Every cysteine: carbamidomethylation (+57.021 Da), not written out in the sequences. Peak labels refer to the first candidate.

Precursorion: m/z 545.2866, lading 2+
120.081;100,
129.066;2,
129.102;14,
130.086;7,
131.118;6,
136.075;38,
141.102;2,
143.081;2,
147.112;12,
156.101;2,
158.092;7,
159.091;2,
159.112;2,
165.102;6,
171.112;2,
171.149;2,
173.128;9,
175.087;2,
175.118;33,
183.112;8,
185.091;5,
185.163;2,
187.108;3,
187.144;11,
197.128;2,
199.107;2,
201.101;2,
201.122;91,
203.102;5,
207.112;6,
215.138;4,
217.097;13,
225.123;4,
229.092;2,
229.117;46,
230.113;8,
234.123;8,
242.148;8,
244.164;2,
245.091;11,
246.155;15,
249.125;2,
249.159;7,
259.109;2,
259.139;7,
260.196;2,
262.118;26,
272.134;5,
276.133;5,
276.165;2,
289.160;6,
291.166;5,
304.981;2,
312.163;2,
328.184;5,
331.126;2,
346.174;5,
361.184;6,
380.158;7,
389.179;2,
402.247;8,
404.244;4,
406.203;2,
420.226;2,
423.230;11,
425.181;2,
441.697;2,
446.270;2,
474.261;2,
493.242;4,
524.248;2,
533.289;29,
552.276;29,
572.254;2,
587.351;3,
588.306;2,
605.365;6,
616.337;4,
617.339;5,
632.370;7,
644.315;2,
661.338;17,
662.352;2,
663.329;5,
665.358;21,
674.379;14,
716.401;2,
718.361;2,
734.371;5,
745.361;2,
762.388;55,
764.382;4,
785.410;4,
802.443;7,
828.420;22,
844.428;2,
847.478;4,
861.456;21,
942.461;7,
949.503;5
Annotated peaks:
- y1, 175.118
- y2, 289.160
- y3, 402.247
- y4, 533.289
- y5, 661.338
- y6, 762.388
- y7, 861.456
- b2, 229.117
- b3, 328.184
- y1-NH3, 158.092
- y2-NH3, 272.134
- y5-NH3, 644.315
- y6-NH3, 745.361
- y7-NH3, 844.428
- a2, 201.122
Best hit: DLVTQMINR - very high, 99%
Modifications: none
Error: -5.7 ppm
Matched intensity: 35%
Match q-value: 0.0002
Taxon: Mus musculus
Neutral mass: 1088.559 Da

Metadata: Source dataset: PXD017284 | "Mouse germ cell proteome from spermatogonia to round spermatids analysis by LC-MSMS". The material is from Mus musculus. Sample conditions: material: male germ cells; fraction: fraction 3. Cleavage enzyme: trypsin. MS instrument: Q Exactive HF | fragmentation: HCD.